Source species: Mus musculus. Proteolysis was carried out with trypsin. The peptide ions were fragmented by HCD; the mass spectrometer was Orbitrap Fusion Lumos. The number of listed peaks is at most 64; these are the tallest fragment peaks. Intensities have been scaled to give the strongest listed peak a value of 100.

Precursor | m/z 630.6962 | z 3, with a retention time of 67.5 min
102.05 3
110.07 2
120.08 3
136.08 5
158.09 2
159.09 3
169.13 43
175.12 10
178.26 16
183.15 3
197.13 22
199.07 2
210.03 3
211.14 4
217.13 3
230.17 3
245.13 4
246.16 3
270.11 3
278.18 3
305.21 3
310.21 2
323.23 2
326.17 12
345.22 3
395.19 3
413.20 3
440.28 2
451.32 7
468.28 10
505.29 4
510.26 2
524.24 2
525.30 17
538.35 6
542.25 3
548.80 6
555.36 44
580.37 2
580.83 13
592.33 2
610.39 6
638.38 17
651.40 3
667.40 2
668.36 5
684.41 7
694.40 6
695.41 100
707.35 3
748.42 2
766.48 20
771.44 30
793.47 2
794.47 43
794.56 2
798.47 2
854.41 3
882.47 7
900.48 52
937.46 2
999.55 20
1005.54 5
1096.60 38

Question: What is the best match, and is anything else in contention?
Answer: (+304.21)-YGLGVPVESEPIVAR (0.99)

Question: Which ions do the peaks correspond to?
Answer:
102.05 imm E
136.08 imm Y
158.09 y1-NH3
169.13 internal-VP-CO
175.12 y1
183.15 internal-PI-CO
197.13 internal-VP
211.14 internal-PI
246.16 y2
278.18 y5++
305.21 whole tag
310.21 internal-PIV
326.17 internal-PVE
345.22 y3
413.20 internal-PVES
440.28 a1
468.28 b1
525.30 b2
542.25 internal-PVESE
548.80 y10++
555.36 y5
610.39 a3
638.38 b3
684.41 y6
695.41 b4
766.48 a5
771.44 y7
794.47 b5
882.47 y8-H2O
900.48 y8
999.55 y9
1096.60 y10

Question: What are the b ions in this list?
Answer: b1, b2, b3, b4 and b5.